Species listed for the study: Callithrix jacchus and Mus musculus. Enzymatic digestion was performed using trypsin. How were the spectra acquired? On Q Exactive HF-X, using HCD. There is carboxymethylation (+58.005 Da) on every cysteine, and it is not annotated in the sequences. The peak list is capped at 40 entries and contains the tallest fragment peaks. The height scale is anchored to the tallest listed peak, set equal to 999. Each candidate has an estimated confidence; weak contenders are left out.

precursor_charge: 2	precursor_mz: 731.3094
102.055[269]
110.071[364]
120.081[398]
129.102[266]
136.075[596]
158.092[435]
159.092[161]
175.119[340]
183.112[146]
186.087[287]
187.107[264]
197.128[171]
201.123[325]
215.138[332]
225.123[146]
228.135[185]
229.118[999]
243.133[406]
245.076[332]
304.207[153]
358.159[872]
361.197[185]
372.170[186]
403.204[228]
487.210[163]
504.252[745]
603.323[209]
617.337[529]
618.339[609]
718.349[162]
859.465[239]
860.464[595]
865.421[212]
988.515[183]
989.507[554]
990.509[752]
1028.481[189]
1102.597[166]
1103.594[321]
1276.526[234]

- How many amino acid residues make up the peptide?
  Its length is 11 residues.

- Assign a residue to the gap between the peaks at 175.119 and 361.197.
  The gap amounts to 186.078; the matching residue is tryptophan (W) at residue mass 186.079.

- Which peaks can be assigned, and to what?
  175.119: y1 +R, 361.197: y2 +W, 603.323: y4 +IE, 718.349: y5 +D, 865.421: y6 +F, 1028.481: y7 +Y, 1276.526: y9 +SC, 186.087: b2 +NA, 158.092: a2, 102.055: imm. E, 120.081: imm. F, 136.075: imm. Y, 159.092: imm. W

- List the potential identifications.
    NASCYFDIEWR (confidence 0.99)
Probably co-isolated: LDELEELLTNNR, charge 2, m/z 729.88; its peaks: 229.118: b2, 358.159: b3, 403.204: y3, 504.252: y4, 617.337: y5, 859.465: y7